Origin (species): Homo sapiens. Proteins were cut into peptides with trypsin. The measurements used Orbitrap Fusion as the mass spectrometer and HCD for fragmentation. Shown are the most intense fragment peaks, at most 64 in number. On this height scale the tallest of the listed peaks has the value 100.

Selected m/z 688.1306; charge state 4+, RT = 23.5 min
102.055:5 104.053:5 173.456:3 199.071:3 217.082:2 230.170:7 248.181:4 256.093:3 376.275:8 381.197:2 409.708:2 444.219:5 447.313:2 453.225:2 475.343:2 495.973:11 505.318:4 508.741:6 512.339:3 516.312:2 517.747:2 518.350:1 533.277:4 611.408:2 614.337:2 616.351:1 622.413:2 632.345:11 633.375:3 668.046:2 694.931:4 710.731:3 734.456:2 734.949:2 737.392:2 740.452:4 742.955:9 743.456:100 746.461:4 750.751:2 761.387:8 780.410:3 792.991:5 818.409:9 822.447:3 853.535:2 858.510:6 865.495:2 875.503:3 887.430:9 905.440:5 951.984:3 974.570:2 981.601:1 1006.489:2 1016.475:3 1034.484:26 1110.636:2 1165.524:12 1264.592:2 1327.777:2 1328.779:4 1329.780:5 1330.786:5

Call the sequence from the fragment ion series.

The precursor sits at m/z 688.1306 with charge 4+, so the neutral mass is 2748.493 Da.

y-ion series, C-terminus onward, starting at 19.018 (water plus a proton):
y1 376.275: +357.257 = K(+229.16)
y2 505.318: +129.043 = E
y3 633.375: +128.057 = Q
y4 746.461: +113.086 = L/I
y5 875.503: +129.042 = E
y6 974.570: +99.067 = V
Gap between the last y ion and the whole peptide (MH+): 1774.93 = an unresolved gap

Take a proton (1.007) as the start and read the b series from the N-terminus:
b? 533.277: +532.270 = an unresolved gap
b? 632.345: +99.068 = V
b? 761.387: +129.042 = E
b? 818.409: +57.022 = G
b? 905.440: +87.031 = S
b? 1034.484: +129.044 = E
b? 1165.524: +131.040 = M
b? 1264.592: +99.068 = V

Given the precursor mass, the b ion at 1264.592 and the y ion at 974.570 break bonds that are 511.35 apart: an unresolved gap

Sequence with mass gaps: <532.270>VEGSEMV<511.35>VELQEK(tmt). Leu and Ile weigh the same, so both are written L.

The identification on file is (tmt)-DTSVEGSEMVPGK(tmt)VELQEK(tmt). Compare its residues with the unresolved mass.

(tmt)-DTS accounts for the 532.270 gap (calc. 532.270).
PGK(tmt) accounts for the 511.35 gap (calc. 511.332).
The peptide's calculated mass is 2748.482 Da.

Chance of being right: 0.99
Annotated peaks:
ion	m/z
imm. E	102.055
imm. M	104.053
internal-SE-H2O	199.071
internal-SE	217.082
cleaved tag	230.170
y1	376.275
y9+++	495.973
y2	505.318
internal-PGK(tmt)	512.339
b3	533.277
internal-VPGK(tmt)	611.408
b4-H2O	614.337
y3-NH3	616.351
b4	632.345
y3	633.375
y8++	694.931
y9-H2O++	734.456
y9-NH3++	734.949
internal-PGK(tmt)VE	740.452
y9++	743.456
y4	746.461
b5	761.387
y10++	792.991
b6	818.409
internal-PGK(tmt)VEL	853.535
y11++	858.510
y5	875.503
b7-H2O	887.430
b7	905.440
y6	974.570
a8	1006.489
b8-H2O	1016.475
b8	1034.484
b9	1165.524
b10	1264.592